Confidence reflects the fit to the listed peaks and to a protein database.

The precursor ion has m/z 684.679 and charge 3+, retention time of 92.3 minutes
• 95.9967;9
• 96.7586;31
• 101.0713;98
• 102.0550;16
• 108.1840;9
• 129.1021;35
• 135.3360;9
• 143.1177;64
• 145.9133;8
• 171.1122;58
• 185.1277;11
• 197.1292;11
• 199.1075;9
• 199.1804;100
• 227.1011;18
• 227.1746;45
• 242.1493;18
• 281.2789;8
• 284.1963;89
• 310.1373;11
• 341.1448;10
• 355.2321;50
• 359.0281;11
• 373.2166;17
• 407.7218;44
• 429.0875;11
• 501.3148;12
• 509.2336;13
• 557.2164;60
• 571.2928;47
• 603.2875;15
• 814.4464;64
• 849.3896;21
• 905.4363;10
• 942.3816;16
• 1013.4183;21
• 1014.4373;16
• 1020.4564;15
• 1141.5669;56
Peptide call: IIQPENTDPTEPSEKPTR
Match confidence: 90%
Mods: none
Chemical formula: C87H142N24O33
Theoretical neutral mass: 2051.0171 Da
Share of listed intensity explained: 55%
Bond coverage: 6 of 17
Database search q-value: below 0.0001
Protein match: Uncharacterized protein (TRIADDRAFT_57603, B3RZW9)
Protein positions: 188-205
Precursor neutral mass: 2051.015 Da
Stretches of unproven order: P4-D8, P9-E11, P12-E14, P16-R18
Annotation: 101.0713: imm(Q); 102.0550: imm(E); 199.1804: a2; 227.1746: b2; 341.1448: internal PEN; 355.2321: b3; 373.2166: y3; 407.7218: y7++; 501.3148: y4; 557.2164: internal PENTD; 571.2928: y10++; 814.4464: y7; 849.3896: y15++; 1141.5669: y10

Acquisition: Species: Trichoplax sp. H2. Recorded for this sample: material: whole animals. Proteins were proteolysed with trypsin. The spectra come from Q Exactive, and fragmentation was by HCD.